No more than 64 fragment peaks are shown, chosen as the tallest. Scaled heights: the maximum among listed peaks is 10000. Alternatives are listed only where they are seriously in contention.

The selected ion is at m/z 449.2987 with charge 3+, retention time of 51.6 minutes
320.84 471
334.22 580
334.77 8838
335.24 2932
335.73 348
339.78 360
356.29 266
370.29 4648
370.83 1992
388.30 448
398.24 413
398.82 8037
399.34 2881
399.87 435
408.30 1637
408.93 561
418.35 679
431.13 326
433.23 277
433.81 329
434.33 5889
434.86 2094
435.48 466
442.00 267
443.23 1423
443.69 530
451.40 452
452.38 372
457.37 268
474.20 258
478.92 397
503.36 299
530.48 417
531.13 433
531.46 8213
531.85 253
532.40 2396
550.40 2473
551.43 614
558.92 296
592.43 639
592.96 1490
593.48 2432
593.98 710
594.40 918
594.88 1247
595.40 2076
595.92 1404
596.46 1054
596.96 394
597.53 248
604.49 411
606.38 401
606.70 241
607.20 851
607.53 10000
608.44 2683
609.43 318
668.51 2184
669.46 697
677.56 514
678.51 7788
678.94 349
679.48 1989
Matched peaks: y1 (451.40) | y2 (550.40) | y3 (607.53) | y4 (678.51) | y5^2 (408.30) | b1 (418.35) | b2 (531.46) | b3 (668.51) | b3^2 (334.77) | b4^2 (370.29) | b5^2 (398.82) | y1-NH3 (434.33) | y2 13C (551.43) | y3 13C (608.44) | b3 13C (669.46)
Leading candidate: [+304.2071]-LIHAGVK[+304.2071] - 98%
PTMs: a TMTpro tag on the N-terminus and a TMTpro tag on K7 | Molecular formula: C50[13C]14H110N12[15N]4O14 | Monoisotopic mass: 1344.8739 Da | Precursor error: +0.3 ppm | Bond coverage: 6 of 6 | Neutral mass: 1344.874 Da | Order not fixed by the main ion series: none

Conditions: Taxon: Macaca mulatta. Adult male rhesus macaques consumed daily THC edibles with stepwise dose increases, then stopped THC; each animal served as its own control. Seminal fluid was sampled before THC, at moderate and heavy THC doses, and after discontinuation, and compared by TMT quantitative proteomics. Proteins were subjected to digestion with trypsin. Note that the instrument was Orbitrap Fusion. MS2 resolution: low (0.5 m/z tolerance).